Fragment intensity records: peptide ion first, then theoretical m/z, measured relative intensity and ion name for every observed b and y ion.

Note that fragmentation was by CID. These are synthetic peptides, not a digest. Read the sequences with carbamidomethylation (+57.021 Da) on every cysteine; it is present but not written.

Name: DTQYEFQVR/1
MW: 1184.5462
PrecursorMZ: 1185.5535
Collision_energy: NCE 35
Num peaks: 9
549.314 10 y4
637.246 2 b5
678.357 1 y5
784.315 2 b6
841.420 2 y6
912.373 1 b7
969.479 2 y7
1011.442 2 b8
1070.526 100 y8

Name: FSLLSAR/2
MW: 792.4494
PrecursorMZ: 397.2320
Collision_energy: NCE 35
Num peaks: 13
175.119 4 y1
235.108 49 b2
246.156 8 y2
280.182 9 y5^2
323.698 18 y6^2
333.188 52 y3
348.192 12 b3
446.272 59 y4
461.276 18 b4
548.308 29 b5
559.356 100 y5
619.345 1 b6
646.388 22 y6

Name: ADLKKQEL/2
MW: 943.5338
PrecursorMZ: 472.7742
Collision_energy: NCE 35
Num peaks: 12
187.071 3 b2
300.155 2 b3
323.200 4 y5^2
342.706 2 b6^2
379.742 100 y6^2
407.227 6 b7^2
437.256 8 y7^2
517.298 8 y4
556.345 2 b5
645.393 11 y5
684.404 3 b6
758.477 4 y6

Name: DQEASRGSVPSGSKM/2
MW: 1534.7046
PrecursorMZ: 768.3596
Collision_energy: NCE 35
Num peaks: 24
278.153 2 y2
365.185 1 y3
373.135 1 b3
422.207 3 y4
509.239 2 y5
582.296 6 y12^2
606.292 61 y6
646.817 4 y13^2
687.306 6 b6
693.834 2 b14^2
705.360 4 y7
710.846 40 y14^2
744.327 3 b7
831.359 8 b8
849.413 4 y9
930.428 100 b9
1005.515 2 y10
1027.480 2 b10
1092.547 3 y11
1114.512 7 b11
1163.584 3 y12
1171.534 7 b12
1258.566 15 b13
1292.626 2 y13

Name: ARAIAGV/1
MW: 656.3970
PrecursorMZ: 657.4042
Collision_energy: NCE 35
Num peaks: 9
228.146 35 b2
246.145 10 y3
299.183 20 b3
359.229 10 y4
412.267 25 b4
430.266 35 y5
483.304 40 b5
540.325 100 b6
586.367 10 y6

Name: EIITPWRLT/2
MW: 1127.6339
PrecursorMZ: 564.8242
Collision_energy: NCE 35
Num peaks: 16
233.150 4 y2
243.134 12 b2
336.695 17 y5^2
356.218 9 b3
387.219 17 y6^2
389.251 4 y3
443.761 5 y7^2
448.753 2 b7^2
457.266 14 b4
505.295 18 b8^2
575.330 3 y4
672.383 100 y5
773.430 37 y6
886.515 19 y7
896.499 4 b7
1009.583 2 b8